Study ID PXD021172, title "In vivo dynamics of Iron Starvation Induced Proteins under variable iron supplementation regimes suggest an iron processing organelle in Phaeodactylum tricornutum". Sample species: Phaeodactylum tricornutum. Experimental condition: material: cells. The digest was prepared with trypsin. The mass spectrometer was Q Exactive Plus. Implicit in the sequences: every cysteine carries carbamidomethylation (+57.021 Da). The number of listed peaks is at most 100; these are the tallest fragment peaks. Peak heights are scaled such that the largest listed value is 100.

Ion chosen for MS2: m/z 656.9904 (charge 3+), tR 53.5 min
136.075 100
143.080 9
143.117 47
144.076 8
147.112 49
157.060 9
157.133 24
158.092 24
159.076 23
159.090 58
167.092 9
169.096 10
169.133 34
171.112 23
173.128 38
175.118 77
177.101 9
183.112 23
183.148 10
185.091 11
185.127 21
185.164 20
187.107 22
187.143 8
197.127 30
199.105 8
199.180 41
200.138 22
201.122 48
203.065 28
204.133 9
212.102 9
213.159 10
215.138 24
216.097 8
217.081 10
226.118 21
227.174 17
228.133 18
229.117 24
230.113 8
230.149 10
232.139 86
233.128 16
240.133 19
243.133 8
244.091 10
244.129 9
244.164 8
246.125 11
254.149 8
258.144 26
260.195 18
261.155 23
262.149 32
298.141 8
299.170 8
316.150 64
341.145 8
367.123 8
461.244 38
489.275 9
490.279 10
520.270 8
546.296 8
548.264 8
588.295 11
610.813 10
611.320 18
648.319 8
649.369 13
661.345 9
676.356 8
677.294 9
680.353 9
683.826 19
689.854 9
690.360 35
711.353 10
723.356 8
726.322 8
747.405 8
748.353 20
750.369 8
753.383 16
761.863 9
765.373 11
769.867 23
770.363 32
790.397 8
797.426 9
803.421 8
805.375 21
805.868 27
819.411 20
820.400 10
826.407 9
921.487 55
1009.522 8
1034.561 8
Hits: {"(-17.03)-QWLHEIDRYAAENVNK": "99%"}
Mods: cyclisation to pyroglutamate on the N-terminus
Precursor error: +0.2 ppm
Matched intensity: 18%
Bonds covered: 9 of 15
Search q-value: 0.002
Source protein: Uncharacterized protein (PTTT1_LOCUS22837, A0A8J9S6A1)
Position in protein: 56-71
Organism: Phaeodactylum tricornutum
Measured neutral mass: 1967.949 Da
Assigned peaks:
* 147.112 = y1+
* 261.155 = y2+
* 711.353 = y12++
* 548.264 = b4+
* 677.294 = b5+
* 790.397 = b6+
* 648.319 = b10++
* 683.826 = b11++
* 748.353 = b12++
* 805.375 = b13++
* 244.129 = y2-NH3+
* 520.270 = a4+
* 136.075 = immonium Y
* 159.090 = immonium W